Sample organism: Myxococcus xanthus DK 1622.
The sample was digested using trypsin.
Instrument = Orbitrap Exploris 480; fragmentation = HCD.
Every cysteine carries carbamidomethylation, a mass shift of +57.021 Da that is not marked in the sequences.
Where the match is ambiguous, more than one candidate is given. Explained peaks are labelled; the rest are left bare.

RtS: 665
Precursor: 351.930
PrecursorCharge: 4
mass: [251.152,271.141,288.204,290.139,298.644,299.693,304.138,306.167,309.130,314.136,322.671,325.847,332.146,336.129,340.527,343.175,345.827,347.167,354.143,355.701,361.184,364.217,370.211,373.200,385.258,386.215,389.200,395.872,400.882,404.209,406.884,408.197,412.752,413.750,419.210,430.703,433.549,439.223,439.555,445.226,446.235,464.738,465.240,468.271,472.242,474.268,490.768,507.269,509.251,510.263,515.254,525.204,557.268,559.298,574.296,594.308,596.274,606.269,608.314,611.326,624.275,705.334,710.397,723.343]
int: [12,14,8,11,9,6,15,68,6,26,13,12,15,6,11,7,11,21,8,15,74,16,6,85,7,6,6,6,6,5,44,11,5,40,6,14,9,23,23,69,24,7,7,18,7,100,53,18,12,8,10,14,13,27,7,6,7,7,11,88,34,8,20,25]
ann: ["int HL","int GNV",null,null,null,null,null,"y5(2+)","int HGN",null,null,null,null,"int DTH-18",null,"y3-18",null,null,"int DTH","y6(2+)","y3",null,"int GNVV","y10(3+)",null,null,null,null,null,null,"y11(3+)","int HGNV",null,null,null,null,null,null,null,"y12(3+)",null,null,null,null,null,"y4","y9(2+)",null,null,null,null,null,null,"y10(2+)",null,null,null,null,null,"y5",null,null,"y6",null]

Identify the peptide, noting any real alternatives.
- ADTHGNVVHLGER 99%

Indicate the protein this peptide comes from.
Acetyl-CoA carboxylase, biotin carboxylase (accC, Q1DG58), residues 217 to 229.

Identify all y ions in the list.
y3, y4, y5, y6, y9, y10, y11 and y12.

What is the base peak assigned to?
m/z 474.268 corresponds to y4, i.e. the last 4 residues (LGER), charge 1+.